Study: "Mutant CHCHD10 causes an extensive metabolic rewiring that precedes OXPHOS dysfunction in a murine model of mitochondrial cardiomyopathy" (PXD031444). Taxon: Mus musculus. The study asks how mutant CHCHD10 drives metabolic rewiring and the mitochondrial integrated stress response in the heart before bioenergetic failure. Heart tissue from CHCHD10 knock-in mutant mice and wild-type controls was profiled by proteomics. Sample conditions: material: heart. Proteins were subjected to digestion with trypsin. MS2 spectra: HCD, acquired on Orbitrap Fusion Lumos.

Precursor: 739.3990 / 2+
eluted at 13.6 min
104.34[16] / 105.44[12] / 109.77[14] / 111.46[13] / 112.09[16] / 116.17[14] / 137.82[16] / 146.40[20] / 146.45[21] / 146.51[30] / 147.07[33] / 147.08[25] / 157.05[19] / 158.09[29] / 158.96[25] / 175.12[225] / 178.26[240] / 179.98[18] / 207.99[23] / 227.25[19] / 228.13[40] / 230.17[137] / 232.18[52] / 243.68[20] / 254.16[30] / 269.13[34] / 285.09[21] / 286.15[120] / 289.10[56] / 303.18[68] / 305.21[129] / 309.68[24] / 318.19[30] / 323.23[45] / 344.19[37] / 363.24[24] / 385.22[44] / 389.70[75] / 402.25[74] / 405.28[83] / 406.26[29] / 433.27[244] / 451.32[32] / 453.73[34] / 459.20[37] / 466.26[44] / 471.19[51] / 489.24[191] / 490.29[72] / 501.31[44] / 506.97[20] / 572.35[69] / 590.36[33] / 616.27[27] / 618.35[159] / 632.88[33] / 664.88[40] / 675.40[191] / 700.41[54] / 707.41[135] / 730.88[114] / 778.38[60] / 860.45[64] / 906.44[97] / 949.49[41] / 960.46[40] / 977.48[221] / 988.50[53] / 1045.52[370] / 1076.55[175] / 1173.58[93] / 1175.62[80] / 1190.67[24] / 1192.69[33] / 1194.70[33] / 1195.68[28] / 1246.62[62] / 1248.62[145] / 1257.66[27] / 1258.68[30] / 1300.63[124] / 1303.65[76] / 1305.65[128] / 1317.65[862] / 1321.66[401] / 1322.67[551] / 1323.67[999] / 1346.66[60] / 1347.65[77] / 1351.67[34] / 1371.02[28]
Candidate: [TMTpro]-QGQC[Carbamidomethyl]QAVVQR 99%
Modified residues: a TMTpro tag on the N-terminus and carbamidomethylation on C4
Formula: C54[13C]7H105N19[15N]2O19S
Calculated monoisotopic mass: 1476.7792 Da
Bond coverage: 9 of 9
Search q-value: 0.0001
Measured neutral mass: 1476.783 Da
Residues whose order the peaks leave open: none
Identified fragments:
- 112.09: imm. R-NH3
- 158.09: y1-NH3
- 175.12: y1
- 286.15: y2-NH3
- 303.18: y2
- 305.21: intact tag
- 385.22: y3-NH3
- 402.25: y3
- 405.28: a1
- 433.27: b1
- 459.20: int. C[Carbamidomethyl]QAV
- 490.29: b2
- 501.31: y4
- 572.35: y5
- 590.36: a3
- 618.35: b3
- 700.41: y6
- 730.88: prec-NH3²⁺
- 778.38: b4
- 860.45: y7
- 906.44: b5
- 949.49: a6
- 960.46: b6-NH3
- 977.48: b6
- 988.50: y8
- 1045.52: y9
- 1076.55: b7
- 1175.62: b8